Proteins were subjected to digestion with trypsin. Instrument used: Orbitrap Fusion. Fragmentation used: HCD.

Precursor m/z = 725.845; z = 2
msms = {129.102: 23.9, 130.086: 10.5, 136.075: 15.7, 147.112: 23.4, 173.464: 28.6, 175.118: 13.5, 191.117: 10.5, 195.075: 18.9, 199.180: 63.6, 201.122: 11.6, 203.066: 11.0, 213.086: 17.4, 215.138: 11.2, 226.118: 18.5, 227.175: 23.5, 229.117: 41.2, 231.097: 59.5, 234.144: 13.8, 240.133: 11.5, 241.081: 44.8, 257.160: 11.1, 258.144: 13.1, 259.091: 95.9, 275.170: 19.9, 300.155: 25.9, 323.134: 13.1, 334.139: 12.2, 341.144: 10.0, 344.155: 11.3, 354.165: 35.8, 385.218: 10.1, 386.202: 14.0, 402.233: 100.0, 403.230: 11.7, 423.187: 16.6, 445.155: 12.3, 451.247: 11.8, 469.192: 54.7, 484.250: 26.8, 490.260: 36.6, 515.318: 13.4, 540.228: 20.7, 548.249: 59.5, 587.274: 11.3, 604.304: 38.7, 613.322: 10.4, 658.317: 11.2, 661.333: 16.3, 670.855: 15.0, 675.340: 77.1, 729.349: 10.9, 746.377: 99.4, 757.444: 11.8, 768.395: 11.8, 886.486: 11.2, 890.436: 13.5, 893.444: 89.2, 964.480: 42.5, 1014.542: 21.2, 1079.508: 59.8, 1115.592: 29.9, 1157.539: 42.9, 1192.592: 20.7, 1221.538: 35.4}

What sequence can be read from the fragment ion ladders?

For the precursor at m/z 725.845 in charge state 2+, the neutral mass is 1449.675 Da.

Beginning at water plus a proton (19.018), read the y ions from the C-terminus:
y1 147.112: +128.094 = K
y2 275.170: +128.058 = Q
y3 403.230: +128.060 = Q
y4 490.260: +87.030 = S
y5 604.304: +114.044 = N
y6 675.340: +71.036 = A
y7 746.377: +71.037 = A
y8 893.444: +147.067 = F
y9 964.480: +71.036 = A
y10 1079.508: +115.028 = D
y11 1192.592: +113.084 = L/I
Taking the last y ion from MH+ leaves 258.09 = a mass that would fit E + E

These singly charged ions give only part of the sequence: (258.09 Da)LDAFAANSQQK. Each L may be isoleucine.

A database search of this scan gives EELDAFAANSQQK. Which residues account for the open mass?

258.09: EE, 258.085 by calculation
Its calculated mass is 1449.674 Da, and the precursor gives 1449.675.

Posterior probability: 99%
Assigned peaks: 147.112 [y1 +K], 275.170 [y2 +Q], 403.230 [y3 +Q], 490.260 [y4 +S], 604.304 [y5 +N], 675.340 [y6 +A], 746.377 [y7 +A], 893.444 [y8 +F], 964.480 [y9 +A], 1079.508 [y10 +D], 1192.592 [y11 +L], 259.091 [b2 +EE], 129.102 [y1-H2O], 130.086 [y1-NH3], 257.160 [y2-H2O], 258.144 [y2-NH3], 385.218 [y3-H2O], 386.202 [y3-NH3], 587.274 [y5-NH3], 658.317 [y6-NH3], 729.349 [y7-NH3], 241.081 [b2-H2O], 354.165 [b3-H2O], 469.192 [b4-H2O], 540.228 [b5-H2O], 231.097 [a2], 201.122 [internal LD-CO], 229.117 [internal LD], 300.155 [internal LDA], 334.139 [internal DAF], 344.155 [internal SQQ]